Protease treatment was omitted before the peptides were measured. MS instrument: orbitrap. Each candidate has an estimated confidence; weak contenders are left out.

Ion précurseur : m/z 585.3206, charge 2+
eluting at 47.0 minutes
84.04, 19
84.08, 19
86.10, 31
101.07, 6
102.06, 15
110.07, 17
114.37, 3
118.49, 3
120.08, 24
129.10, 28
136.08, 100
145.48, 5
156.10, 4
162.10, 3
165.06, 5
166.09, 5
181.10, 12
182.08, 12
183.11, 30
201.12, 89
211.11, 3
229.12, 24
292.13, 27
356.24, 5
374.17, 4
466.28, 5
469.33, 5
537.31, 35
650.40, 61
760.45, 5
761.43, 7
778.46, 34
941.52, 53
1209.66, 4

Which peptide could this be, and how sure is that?
- EVYQLARKY	very high, 99%

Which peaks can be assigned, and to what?
84.04 immonium E-H2O, 84.08 immonium K-NH3, 86.10 immonium L/I, 101.07 immonium Q, 102.06 a1, 136.08 immonium Y, 182.08 y1, 201.12 a2, 211.11 b2-H2O, 229.12 b2, 292.13 internal YQ, 356.24 internal ARK, 374.17 b3-H2O, 466.28 y3, 469.33 internal LARK, 537.31 y4, 650.40 y5, 761.43 y6-NH3, 778.46 y6, 941.52 y7

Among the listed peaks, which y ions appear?
y1, y3, y4, y5, y6 and y7.

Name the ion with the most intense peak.
m/z 136.08 is due to immonium Y, that is, the immonium ion of tyrosine.